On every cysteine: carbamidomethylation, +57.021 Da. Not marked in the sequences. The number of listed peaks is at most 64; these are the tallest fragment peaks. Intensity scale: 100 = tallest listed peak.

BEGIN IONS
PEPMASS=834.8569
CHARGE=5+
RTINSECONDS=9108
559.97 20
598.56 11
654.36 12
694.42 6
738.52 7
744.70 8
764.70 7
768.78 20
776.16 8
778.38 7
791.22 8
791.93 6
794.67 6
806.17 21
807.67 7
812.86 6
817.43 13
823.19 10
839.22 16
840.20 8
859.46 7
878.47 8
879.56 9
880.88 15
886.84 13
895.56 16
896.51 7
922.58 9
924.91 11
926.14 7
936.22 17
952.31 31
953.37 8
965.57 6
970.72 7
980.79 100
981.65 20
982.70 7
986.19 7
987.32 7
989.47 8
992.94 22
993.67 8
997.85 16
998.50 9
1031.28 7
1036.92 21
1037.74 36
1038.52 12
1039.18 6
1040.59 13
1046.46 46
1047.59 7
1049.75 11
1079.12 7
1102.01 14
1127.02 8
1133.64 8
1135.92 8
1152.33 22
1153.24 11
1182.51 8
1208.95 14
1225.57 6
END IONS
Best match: LAAEGKPVLGVCNGFQILTEIGLLPGALLHNDSHLFISR [high]
Chemical formula: C189H305N51O53S
Precursor mass error: +0.5 ppm
Share of listed intensity explained: 30%
Backbone bonds with an ion: 12 of 38
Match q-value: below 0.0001
Protein: Phosphoribosylformylglycinamidine synthase subunit PurQ (purQ, A0A0H3K7C2)
Position in protein: 74-112
Organism: Staphylococcus aureus
Peaks accounted for:
b12 2+ 598.56
y15 2+ 839.22
y7 859.46
b9 879.56
y16 2+ 895.56
y17 2+ 952.31
y18 2+ 980.79
b20 2+ 1049.75
y20 2+ 1102.01
y21 2+ 1152.33
y22 2+ 1208.95
y10 1225.57

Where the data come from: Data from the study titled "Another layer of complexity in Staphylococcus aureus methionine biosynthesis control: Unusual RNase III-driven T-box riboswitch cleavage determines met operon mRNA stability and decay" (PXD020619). Sample: Staphylococcus aureus subsp. aureus str. Newman. The protein sample was treated with trypsin for digestion. Fragmented by CID. Fragments were measured at unit resolution, so match them within 0.5 m/z.